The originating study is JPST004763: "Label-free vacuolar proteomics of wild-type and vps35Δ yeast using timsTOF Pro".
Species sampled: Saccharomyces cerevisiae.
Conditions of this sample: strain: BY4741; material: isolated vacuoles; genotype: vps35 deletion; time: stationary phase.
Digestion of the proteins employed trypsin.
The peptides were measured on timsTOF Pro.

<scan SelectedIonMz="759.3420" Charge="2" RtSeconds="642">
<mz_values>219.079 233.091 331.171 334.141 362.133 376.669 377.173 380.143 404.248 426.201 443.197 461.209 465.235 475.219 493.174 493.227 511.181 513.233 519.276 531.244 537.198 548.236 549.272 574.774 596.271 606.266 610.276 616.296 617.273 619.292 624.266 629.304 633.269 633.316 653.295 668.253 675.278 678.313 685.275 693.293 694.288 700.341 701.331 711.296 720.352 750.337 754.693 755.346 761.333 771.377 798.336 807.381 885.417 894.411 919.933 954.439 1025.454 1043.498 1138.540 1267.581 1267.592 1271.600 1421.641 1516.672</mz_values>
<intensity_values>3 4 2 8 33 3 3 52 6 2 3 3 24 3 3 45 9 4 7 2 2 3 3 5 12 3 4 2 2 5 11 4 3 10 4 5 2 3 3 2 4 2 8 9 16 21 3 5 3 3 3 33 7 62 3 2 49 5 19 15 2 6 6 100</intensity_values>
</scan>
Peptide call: YSEIMSSSNDGTVK
Est. probability: 0.99
Modified residues: none
Monoisotopic mass: 1516.6715 Da
Precursor mass error: -1.4 ppm
Matched intensity: 65%
Bonds covered: 9 of 13
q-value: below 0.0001
Neutral mass: 1516.669 Da
Fragment matches: int. MS 219.079 | b2-H2O 233.091 | b3-H2O 362.133 | b3 380.143 | y4 404.248 | int. SEIM 461.209 | a4 465.235 | b4-H2O 475.219 | b4 493.227 | y10 2+ 513.233 | y5 519.276 | a5 596.271 | b5-H2O 606.266 | y6-NH3 616.296 | b5 624.266 | y6 633.316 | b6-H2O 693.293 | b6 711.296 | y7 720.352 | precursor-H2O 2+ 750.337 | b7 798.336 | y8 807.381 | y9 894.411 | y10 1025.454 | y11 1138.540 | y12 1267.581